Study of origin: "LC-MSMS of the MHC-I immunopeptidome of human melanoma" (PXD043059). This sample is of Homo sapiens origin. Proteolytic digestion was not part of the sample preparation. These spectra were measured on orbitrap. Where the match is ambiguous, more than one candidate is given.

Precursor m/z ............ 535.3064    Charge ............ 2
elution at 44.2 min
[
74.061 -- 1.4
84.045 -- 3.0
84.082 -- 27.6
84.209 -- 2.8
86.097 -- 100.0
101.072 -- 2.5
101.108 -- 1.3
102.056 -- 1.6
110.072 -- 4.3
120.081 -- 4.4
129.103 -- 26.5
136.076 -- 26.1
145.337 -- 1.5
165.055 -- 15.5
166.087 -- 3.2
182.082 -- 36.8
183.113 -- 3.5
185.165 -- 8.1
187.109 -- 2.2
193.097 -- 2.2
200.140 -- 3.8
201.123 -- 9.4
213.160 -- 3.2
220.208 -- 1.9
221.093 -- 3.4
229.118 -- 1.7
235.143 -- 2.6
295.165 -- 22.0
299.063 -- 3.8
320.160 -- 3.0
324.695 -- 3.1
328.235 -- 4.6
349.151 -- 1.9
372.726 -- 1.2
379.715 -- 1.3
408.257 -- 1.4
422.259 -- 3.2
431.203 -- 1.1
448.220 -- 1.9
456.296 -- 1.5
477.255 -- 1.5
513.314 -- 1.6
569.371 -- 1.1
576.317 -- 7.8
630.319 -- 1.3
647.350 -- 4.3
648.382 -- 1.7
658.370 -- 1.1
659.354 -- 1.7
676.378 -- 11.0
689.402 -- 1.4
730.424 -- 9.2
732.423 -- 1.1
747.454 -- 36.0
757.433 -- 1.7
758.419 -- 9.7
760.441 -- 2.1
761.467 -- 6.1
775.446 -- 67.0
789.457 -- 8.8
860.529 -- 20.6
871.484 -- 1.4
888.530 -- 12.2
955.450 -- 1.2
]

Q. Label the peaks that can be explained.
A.
| m/z | ion |
|---|---|
| 182.082 | y1 +Y |
| 295.165 | y2 +I |
| 200.140 | b2 +KA |
| 328.235 | b3 +K |
| 456.296 | b4 +Q |
| 513.314 | b5 +G |
| 676.378 | b6 +Y |
| 775.446 | b7 +V |
| 888.530 | b8 +I |
| 183.113 | b2-NH3 |
| 658.370 | b6-H2O |
| 659.354 | b6-NH3 |
| 757.433 | b7-H2O |
| 758.419 | b7-NH3 |
| 379.715 | b7-NH3++ |
| 101.108 | a1 |
| 648.382 | a6 |
| 747.454 | a7 |
| 185.165 | int VI-CO |
| 193.097 | int GY-CO |
| 213.160 | int VI |
| 221.093 | int GY |
| 320.160 | int GYV |
| 349.151 | int QGY |
| 448.220 | int QGYV |
| 84.045 | immonium Q-NH3 |
| 84.082 | immonium K-NH3 |
| 86.097 | immonium L/I |
| 101.072 | immonium Q |
| 136.076 | immonium Y |

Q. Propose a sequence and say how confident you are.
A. KAKQGYVIY - 0.99